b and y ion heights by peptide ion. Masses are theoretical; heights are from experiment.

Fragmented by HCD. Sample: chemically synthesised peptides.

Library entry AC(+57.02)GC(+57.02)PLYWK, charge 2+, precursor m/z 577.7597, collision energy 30
147.113 (210) y1
232.075 (440) b2
289.096 (110) b3
333.192 (410) y2
353.700 (30) y5 2+
433.715 (20) y6 2+
449.127 (60) b4
496.255 (280) y3
542.241 (180) y8 2+
609.340 (40) y4
659.264 (20) b6
706.392 (739) y5
822.327 (40) b7
866.423 (160) y6
923.444 (999) y7
1083.475 (40) y8

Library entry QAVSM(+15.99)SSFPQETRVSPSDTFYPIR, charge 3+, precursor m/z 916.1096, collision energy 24
200.103 (172) b2
299.171 (241) b3
719.378 (34) y12 2+
769.902 (103) y13 2+
796.435 (103) y6
834.423 (69) y14 2+
898.452 (69) y15 2+
946.979 (999) y16 2+
1020.513 (276) y17 2+
1064.029 (379) y18 2+
1095.547 (138) y9
1107.545 (448) y19 2+
1181.063 (207) y20 2+
1181.536 (172) b21 2+
1224.579 (620) y21 2+
1274.113 (207) y22 2+

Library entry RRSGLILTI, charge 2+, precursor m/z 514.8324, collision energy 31
132.102 (281) y1
233.150 (999) y2
285.677 (94) b5 2+
313.210 (62) b2
342.219 (614) b6 2+
346.234 (83) y3
398.761 (968) b7 2+
449.285 (843) b8 2+
570.347 (94) b5
683.431 (219) b6
796.515 (219) b7

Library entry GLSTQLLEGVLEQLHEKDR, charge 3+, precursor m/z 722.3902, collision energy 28
171.113 (240) b2
175.119 (90) y1
258.145 (110) b3
290.146 (30) y2
359.193 (30) b4
399.217 (20) y6 2+
418.241 (50) y3
463.246 (10) y7 2+
487.251 (60) b5
527.767 (40) y8 2+
547.283 (60) y4
584.309 (100) y9 2+
600.335 (80) b6
633.844 (50) y10 2+
662.354 (470) y11 2+
684.342 (90) y5
713.419 (30) b7
726.876 (619) y12 2+
783.418 (999) y13 2+
797.426 (40) y6
839.960 (859) y14 2+
842.462 (10) b8
903.989 (370) y15 2+
925.485 (50) y7
954.513 (260) y16 2+
998.029 (569) y17 2+
1054.528 (60) y8
1167.612 (50) y9
1323.702 (20) y11
1452.744 (10) y12

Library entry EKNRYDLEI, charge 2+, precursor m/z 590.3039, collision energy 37
132.102 (320) y1
261.145 (30) y2
403.693 (160) b6 2+
460.235 (60) b7 2+
528.289 (100) b4
691.352 (60) b5
806.379 (999) b6
919.463 (280) b7
922.463 (270) y7
1048.506 (260) b8

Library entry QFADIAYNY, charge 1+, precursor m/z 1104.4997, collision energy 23
296.124 (96) y2
347.171 (96) b3
459.187 (156) y3
462.198 (433) b4
575.282 (831) b5
643.309 (144) y5
646.320 (999) b6
758.336 (108) y6
809.383 (891) b7
829.373 (120) y7
923.426 (554) b8
976.441 (36) y8

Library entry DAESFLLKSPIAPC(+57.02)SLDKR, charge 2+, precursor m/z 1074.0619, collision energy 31
175.119 (180) y1
187.071 (90) b2
303.214 (849) y2
316.114 (120) b3
403.146 (170) b4
418.241 (30) y3
550.214 (260) b5
578.811 (30) y10 2+
622.327 (40) y11 2+
663.298 (390) b6
686.374 (70) y12 2+
742.916 (60) y13 2+
776.383 (150) b7
778.388 (30) y6
799.458 (40) y14 2+
872.993 (10) y15 2+
875.440 (320) y7
904.477 (20) b8
916.509 (60) y16 2+
946.477 (210) y8
981.030 (20) y17 2+
991.509 (360) b9
1016.548 (60) y18 2+
1059.562 (70) y9
1156.614 (959) y10
1201.646 (20) b11
1243.646 (999) y11
1272.683 (40) b12
1371.741 (450) y12
1484.825 (220) y13
1597.909 (70) y14
1744.978 (20) y15
1844.910 (60) b17

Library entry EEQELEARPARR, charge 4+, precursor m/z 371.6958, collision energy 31
175.119 (552) y1
242.821 (999) y6 3+
250.159 (237) y4 2+
285.835 (368) y7 3+
323.530 (946) y8 3+
328.209 (53) y5 2+
363.728 (841) y6 2+
366.544 (105) y9 3+
428.249 (999) y7 2+
484.791 (500) y8 2+
499.310 (105) y4
549.312 (158) y9 2+

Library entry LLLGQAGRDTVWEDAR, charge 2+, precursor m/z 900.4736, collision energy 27
175.119 (60) y1
227.175 (40) b2
246.156 (999) y2
361.183 (70) y3
490.226 (20) y4
525.340 (20) b5
676.305 (30) y5
775.373 (20) y6
787.390 (30) y14 2+
809.499 (20) b8
876.421 (120) y7
924.526 (140) b9
991.448 (40) y8
1124.642 (40) b11
1310.722 (20) b12
1439.764 (60) b13
1554.791 (649) b14
1625.828 (30) b15

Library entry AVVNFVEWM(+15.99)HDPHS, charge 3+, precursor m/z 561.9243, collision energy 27
106.050 (30) y1
171.113 (529) b2
243.109 (60) y2
270.181 (90) b3
340.162 (599) y3
384.224 (20) b4
455.188 (40) y4
463.185 (30) y7 2+
527.706 (100) y8 2+
531.293 (20) b5
577.240 (200) y9 2+
592.247 (60) y5
650.774 (340) y10 2+
672.806 (10) b11 2+
707.796 (639) y11 2+
739.283 (40) y6
757.330 (999) y12 2+
806.864 (30) y13 2+
925.362 (70) y7
1054.405 (80) y8
1153.473 (40) y9
1300.542 (10) y10

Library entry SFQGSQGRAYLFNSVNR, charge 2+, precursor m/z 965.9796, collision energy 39
175.119 (999) y1
235.108 (384) b2
289.162 (154) y2
363.166 (169) b3
388.230 (138) y3
420.188 (108) b4
460.223 (46) b9 2+
475.262 (246) y4
507.220 (77) b5
589.305 (277) y5
598.296 (46) b11 2+
620.333 (46) y10 2+
712.873 (46) y12 2+
736.374 (522) y6
848.401 (169) b8
849.458 (384) y7
919.438 (92) b9
1012.521 (353) y8
1082.501 (184) b10
1083.558 (476) y9
1195.585 (184) b11
1342.654 (108) b12
1456.697 (108) b13
1543.729 (108) b14
1756.840 (77) b16

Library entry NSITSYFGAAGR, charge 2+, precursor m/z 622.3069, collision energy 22
175.119 (10) y1
202.082 (310) b2
232.140 (60) y2
303.178 (70) y3
315.166 (539) b3
371.188 (20) y7 2+
374.215 (50) y4
416.214 (210) b4
431.236 (260) y5
465.227 (30) y9 2+
503.246 (20) b5
521.769 (100) y10 2+
565.285 (30) y11 2+
578.305 (380) y6
666.309 (20) b6
741.368 (230) y7
813.378 (20) b7
828.400 (400) y8
929.448 (999) y9
1042.532 (170) y10

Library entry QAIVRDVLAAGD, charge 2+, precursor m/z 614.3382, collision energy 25
134.045 (749) y1
191.066 (999) y2
200.103 (370) b2
262.103 (879) y3
313.187 (270) b3
333.140 (599) y4
391.730 (150) b7 2+
446.225 (230) y5
448.272 (340) b8 2+
483.790 (889) b9 2+
519.309 (639) b10 2+
547.819 (360) b11 2+
782.452 (330) b7
816.421 (200) y8
895.536 (729) b8
915.489 (280) y9
966.573 (849) b9
1028.573 (310) y10
1037.610 (370) b10